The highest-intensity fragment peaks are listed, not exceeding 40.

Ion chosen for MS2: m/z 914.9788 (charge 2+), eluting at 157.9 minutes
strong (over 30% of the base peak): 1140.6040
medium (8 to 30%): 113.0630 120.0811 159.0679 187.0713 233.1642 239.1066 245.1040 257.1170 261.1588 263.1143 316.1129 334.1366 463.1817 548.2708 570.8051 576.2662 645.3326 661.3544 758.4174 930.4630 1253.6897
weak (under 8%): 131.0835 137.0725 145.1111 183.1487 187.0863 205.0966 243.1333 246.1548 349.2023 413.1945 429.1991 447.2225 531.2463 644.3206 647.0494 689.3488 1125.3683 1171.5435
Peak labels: 120.0811: imm(F), 187.0713: int(GE), 205.0966: int(FG), 233.1642: a2, 243.1333: int(EL), 246.1548: y2, 261.1588: b2, 316.1129: int(GEE), 334.1366: int(FGE), 429.1991: int(GEEL), 447.2225: b4, 463.1817: int(FGEE), 531.2463: y5-NH3, 548.2708: y5, 570.8051: y11^2+, 576.2662: b5, 645.3326: y6, 661.3544: a6, 689.3488: b6, 758.4174: y7, 930.4630: y9, 1140.6040: y11, 1253.6897: y12
Plausible peptides:
#1 IFGEELPLGDLPSQSAR (prob. 0.99)
Formula: C81H129N21O27
Monoisotopic mass: 1827.9367 Da
Precursor error: +3.5 ppm
Bond coverage: 9 of 16
Taxon: Physcomitrium patens
Measured neutral mass: 1827.943 Da
Order taken from the database: I1-F2, G3-E4, P7-L8, G9-D10, S13-S15, A16-R17

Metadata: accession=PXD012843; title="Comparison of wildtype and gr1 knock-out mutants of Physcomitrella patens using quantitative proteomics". This sample is of Physcomitrium patens origin. 15N metabolic labelling of protonema, mill homogenisation, SDS extraction, FASP tryptic digestion; nanoLC C18 50 cm gradient on Q Exactive Plus, positive mode, top-12 HCD data-dependent acquisition. The protein sample was treated with trypsin for digestion. Frag. method: HCD.